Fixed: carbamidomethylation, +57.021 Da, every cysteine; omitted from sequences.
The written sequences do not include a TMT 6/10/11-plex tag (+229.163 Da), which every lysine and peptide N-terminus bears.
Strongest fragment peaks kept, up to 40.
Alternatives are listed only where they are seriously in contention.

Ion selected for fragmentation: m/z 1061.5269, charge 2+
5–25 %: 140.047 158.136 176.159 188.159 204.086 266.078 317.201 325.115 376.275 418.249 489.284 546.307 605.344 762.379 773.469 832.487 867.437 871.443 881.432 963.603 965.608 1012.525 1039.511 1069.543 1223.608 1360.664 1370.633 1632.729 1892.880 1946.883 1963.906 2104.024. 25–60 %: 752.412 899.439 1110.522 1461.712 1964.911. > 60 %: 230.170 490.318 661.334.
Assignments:
- y1, 376.275
- y2, 490.318
- y3, 605.344
- y4, 752.412
- y5, 867.437
- y8, 1110.522
- y9, 1223.608
- y10, 1360.664
- y11, 1461.712
- b1, 317.201
- b2, 418.249
- b3, 489.284
- b4, 546.307
- b5, 661.334
- b6, 762.379
- b7, 899.439
- b8, 1012.525
- b9, 1069.543
- b12, 1370.633
- b14, 1632.729
- b7-H2O, 881.432
- a7, 871.443
- intact tag, 230.170
Suggested sequence: STAGDTHLGGEDFDNK
Conf.: very strong
Mods: only the fixed ones; Formula: C84[13C]8H142N22[15N]2O33; Calculated monoisotopic mass: 2121.0380 Da; Share of listed intensity explained: 75%; Bond coverage: 14 of 15; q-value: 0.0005; Protein: Uncharacterized protein (NEMVEDRAFT_v1g189485, A7SG65); Position in protein: 221-236; Species: Nematostella vectensis; Residues whose order the peaks leave open: G10-E11

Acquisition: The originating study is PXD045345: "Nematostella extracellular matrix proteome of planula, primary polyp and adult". Sample origin: Nematostella vectensis. Conditions of this sample: material: decellularized mesoglea (extracellular matrix). Digestion was done with trypsin. Acquisition instrument: Q Exactive.